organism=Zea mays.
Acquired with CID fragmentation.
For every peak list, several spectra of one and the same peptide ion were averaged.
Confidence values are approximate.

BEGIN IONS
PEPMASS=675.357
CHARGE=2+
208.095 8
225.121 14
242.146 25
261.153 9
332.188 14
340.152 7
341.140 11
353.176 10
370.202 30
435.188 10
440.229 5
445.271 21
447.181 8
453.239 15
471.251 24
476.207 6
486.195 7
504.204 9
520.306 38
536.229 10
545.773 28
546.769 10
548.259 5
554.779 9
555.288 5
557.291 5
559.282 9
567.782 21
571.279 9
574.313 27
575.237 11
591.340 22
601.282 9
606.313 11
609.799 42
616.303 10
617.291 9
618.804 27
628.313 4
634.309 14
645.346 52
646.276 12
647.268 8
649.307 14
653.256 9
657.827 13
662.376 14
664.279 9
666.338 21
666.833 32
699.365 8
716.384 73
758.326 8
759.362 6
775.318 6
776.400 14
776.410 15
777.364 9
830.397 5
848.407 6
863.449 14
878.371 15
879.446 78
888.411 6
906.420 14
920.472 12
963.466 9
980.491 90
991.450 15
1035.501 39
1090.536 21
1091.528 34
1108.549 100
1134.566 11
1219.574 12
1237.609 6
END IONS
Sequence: LQQTYAAELANK
Estimated probability: 99%
Modifications: none | Elemental formula: C59H96N16O20 | Monoisotopic mass: 1348.6987 Da | Explained intensity: 66% | Bond coverage: 10 of 11
Fragment annotation:
225.121  b2-NH3+
242.146  b2+
261.153  y2+
332.188  y3+
353.176  b3-NH3+
370.202  b3+
435.188  int YAAE
440.229  y8++
445.271  y4+
453.239  b4-H2O+
471.251  b4+
545.773  y10-H2O++
554.779  y10++
555.288  y10++ isotope
557.291  y5-NH3+
574.313  y5+
606.313  a5+
609.799  y11-H2O++
616.303  b5-H2O+
617.291  b5-NH3+
618.804  y11++
628.313  y6-NH3+
634.309  b5+
645.346  y6+
666.338  prec-H2O++
666.833  prec-NH3++
699.365  y7-NH3+
716.384  y7+
759.362  b7-NH3+
879.446  y8+
888.411  b8-NH3+
963.466  y9-NH3+
980.491  y9+
1090.536  y10-H2O+
1091.528  y10-NH3+
1108.549  y10+
1219.574  y11-NH3+